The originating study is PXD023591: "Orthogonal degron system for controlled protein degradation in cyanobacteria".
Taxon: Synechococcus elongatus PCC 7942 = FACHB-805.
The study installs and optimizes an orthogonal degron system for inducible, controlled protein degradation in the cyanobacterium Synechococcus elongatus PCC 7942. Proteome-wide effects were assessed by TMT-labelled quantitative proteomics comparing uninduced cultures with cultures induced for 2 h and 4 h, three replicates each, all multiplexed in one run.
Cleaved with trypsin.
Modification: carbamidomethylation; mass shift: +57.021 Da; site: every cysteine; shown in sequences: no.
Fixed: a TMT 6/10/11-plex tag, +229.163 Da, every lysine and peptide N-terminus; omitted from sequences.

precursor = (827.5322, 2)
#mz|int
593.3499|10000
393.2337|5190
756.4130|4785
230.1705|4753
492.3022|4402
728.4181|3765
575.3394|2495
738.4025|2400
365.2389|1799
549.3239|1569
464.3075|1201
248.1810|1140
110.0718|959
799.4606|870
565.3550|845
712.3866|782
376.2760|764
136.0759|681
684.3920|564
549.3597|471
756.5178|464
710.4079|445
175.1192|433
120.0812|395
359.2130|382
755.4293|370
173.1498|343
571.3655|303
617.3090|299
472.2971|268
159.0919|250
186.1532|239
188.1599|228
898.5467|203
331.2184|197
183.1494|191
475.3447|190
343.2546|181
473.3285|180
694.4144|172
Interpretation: EIVIDVPLAVK
Estimated probability: 0.90
Mods: only the fixed ones
Intensity explained: 14%
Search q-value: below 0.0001
Protein match: Photosystem I reaction center subunit III (psaF, P31083)
Precursor neutral mass: 1653.050 Da
Matched peaks: intact tag = 230.1705, a1 = 331.2184, b1 = 359.2130, y1 = 376.2760, b2 = 472.2971, y2 = 475.3447, b3 = 571.3655, y5 = 756.5178, b6 = 898.5467